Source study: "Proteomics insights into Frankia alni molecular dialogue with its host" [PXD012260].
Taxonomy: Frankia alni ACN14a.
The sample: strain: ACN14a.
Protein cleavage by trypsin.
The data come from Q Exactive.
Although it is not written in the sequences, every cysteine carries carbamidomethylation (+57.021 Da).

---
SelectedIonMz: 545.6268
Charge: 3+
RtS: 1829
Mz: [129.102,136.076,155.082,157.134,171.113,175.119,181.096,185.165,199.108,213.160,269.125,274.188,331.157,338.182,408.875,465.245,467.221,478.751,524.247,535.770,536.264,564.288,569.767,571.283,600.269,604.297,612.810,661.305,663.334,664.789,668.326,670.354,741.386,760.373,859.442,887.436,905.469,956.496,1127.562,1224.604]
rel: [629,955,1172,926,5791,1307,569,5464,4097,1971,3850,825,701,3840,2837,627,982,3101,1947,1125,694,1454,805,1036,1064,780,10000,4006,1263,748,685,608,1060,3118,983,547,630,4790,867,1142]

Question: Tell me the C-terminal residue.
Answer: It is arginine (R).

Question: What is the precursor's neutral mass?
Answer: From (m/z − 1.00728) × 3 we get 1633.859 Da.

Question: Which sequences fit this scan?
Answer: IVPTPGNPVVHGEYR (very high, 99%)

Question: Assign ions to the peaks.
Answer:
612.81	y11++
171.11	int PT-CO
185.17	a2
956.50	y8
199.11	int PT
661.31	y5
269.13	int PGN
338.18	y2
760.37	y6
478.75	y8++
213.16	b2
524.25	y4
564.29	y10++
175.12	y1
663.33	y12++
155.08	int PG
1224.60	y11
535.77	y9++
859.44	y7
467.22	y3
136.08	Imm-Y
1127.56	y10
604.30	y11-NH3++
331.16	y5++
465.25	int PGNPV
181.10	int PT-H2O